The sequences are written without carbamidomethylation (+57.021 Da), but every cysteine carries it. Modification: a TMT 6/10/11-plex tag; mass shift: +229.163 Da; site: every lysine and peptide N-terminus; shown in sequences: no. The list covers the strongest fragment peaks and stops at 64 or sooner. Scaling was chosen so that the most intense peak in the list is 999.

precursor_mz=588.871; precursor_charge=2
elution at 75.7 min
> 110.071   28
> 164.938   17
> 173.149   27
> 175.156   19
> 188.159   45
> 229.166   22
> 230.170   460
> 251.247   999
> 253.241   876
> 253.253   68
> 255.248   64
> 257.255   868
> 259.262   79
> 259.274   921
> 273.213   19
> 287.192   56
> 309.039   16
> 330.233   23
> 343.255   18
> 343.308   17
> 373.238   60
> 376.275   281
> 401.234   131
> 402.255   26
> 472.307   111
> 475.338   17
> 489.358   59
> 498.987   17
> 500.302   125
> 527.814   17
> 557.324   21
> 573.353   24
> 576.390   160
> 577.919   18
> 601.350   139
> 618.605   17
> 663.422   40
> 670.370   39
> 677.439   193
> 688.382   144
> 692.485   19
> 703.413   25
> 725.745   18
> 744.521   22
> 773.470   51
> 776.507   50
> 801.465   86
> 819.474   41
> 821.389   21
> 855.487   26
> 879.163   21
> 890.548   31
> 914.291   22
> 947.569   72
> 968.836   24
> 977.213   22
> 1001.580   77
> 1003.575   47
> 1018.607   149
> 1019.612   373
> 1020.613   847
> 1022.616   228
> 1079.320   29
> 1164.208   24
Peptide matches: {"GNVTSLK": 0.99}
Mods: only the fixed ones
Formula: C46[13C]8H95N11[15N]2O15
Calculated monoisotopic mass: 1175.7280 Da
Share of listed intensity explained: 26%
Taxon: Mytilus galloprovincialis
Measured neutral mass: 1175.727 Da
Matched peaks: 230.170 -> cleaved tag, 376.275 -> y1, 677.439 -> y4, 576.390 -> y3, 688.382 -> b5, 601.350 -> b4, 401.234 -> b2, 500.302 -> b3, 472.307 -> a3, 801.465 -> b6, 373.238 -> a2, 489.358 -> y2, 287.192 -> b1, 773.470 -> a6, 776.507 -> y5, 670.370 -> b5-18, 890.548 -> y6, 573.353 -> a4

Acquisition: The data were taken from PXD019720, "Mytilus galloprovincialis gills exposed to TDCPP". The sample under study is from Mytilus galloprovincialis. Recorded for this sample: run type: fraction series; material: gills; mixed conditions: control, solvent control (acetone) and TDCPP 10 µg/L at 7 and 28 days; extract: high pH reversed-phase peptide fraction; fraction: fraction 6. The sample was digested using trypsin. Data were collected on LTQ Orbitrap Elite.